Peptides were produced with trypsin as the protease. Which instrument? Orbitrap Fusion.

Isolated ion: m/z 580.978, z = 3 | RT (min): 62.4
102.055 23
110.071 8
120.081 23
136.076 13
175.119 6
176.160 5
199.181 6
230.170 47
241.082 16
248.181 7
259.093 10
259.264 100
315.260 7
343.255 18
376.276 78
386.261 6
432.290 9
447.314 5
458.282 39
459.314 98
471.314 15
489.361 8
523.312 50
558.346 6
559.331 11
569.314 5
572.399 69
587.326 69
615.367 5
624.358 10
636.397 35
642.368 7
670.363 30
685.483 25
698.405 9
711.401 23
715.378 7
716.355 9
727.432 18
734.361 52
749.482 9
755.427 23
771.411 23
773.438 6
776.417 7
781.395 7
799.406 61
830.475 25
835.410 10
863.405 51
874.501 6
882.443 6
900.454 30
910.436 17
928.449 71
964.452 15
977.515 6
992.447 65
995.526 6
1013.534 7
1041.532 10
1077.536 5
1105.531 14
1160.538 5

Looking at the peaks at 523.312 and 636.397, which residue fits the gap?
It works out to 113.085, which fits leucine or isoleucine (L/I) (residue mass 113.084).

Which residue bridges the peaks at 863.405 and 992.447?
The two peaks differ by 129.042; this matches glutamate (E), residue mass 129.043.

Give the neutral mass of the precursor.
The calculation (m/z − 1.00728) × 3 returns 1739.912 Da.

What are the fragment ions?
376.276 y1 +K[TMT6plex] | 523.312 y2 +M[Oxidation] | 636.397 y3 +L | 749.482 y4 +L | 343.255 b1 +[TMT6plex]-L | 458.282 b2 +D | 587.326 b3 +E | 734.361 b4 +M[Oxidation] | 863.405 b5 +E | 992.447 b6 +E | 1105.531 b7 +L | 459.314 y2-CH4SO | 572.399 y3-CH4SO | 685.483 y4-CH4SO | 569.314 b3-H2O | 670.363 b4-CH4SO | 716.355 b4-H2O | 799.406 b5-CH4SO | 928.449 b6-CH4SO | 1041.532 b7-CH4SO | 315.260 a1 | 559.331 a3 | 835.410 a5 | 964.452 a6 | 1077.536 a7 | 102.055 immonium E | 230.170 cleaved tag

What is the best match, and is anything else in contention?
* [TMT6plex]-LDEM[Oxidation]EELLM[Oxidation]K[TMT6plex] (0.99)

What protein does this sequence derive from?
Oligopeptidase PepF (pepF, O31605), residues 657 to 666.

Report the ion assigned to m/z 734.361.
Ion: b4. m/z: 734.361. Corresponds to the first 4 residues (LDEM), charge 1+.